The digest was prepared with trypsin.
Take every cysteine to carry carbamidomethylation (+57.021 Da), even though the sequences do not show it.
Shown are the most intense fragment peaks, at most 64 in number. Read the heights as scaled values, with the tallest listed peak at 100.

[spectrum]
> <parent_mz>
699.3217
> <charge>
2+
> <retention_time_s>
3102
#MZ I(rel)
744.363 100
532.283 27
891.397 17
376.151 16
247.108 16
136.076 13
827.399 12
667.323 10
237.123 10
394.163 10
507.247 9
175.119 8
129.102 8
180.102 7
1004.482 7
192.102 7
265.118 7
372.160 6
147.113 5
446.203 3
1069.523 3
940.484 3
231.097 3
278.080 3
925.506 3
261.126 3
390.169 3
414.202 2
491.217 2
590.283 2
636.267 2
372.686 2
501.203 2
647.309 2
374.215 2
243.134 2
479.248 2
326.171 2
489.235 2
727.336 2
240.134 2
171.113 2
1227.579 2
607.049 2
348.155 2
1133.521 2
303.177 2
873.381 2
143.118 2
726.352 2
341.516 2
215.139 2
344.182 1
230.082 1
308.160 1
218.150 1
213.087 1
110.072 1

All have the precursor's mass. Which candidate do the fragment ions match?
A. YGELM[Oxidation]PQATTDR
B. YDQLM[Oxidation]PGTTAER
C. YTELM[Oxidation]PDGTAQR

Candidate C: YTELM[Oxidation]PDGTAQR.

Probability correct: 99%
Assigned peaks: 136.08 (Imm-Y), 175.12 (y1), 213.09 (int(PD)), 215.14 (int(EL-CO)), 231.10 (int(TE)), 237.12 (a2), 243.13 (int(EL)), 247.11 (b2-H2O), 261.13 (int(LM[Oxidation])), 265.12 (b2), 303.18 (y2), 326.17 (int(TEL-H2O)), 344.18 (int(TEL)), 372.16 (int(ELM[Oxidation]-H2O)), 372.69 (y7(2+)), 374.22 (y3), 376.15 (b3-H2O), 390.17 (int(ELM[Oxidation])), 394.16 (b3), 414.20 (y8-CH4SO(2+)), 446.20 (y8(2+)), 479.25 (a4), 489.24 (b4-H2O), 491.22 (int(TELM[Oxidation])), 507.25 (b4), 532.28 (y5), 590.28 (b5-CH4SO), 636.27 (b5-H2O), 647.31 (y6), 667.32 (parent-CH4SO(2+)), 726.35 (y7-H2O), 727.34 (y7-NH3), 744.36 (y7), 827.40 (y8-CH4SO), 873.38 (y8-H2O), 891.40 (y8), 940.48 (y9-CH4SO), 1004.48 (y9), 1069.52 (y10-CH4SO), 1133.52 (y10)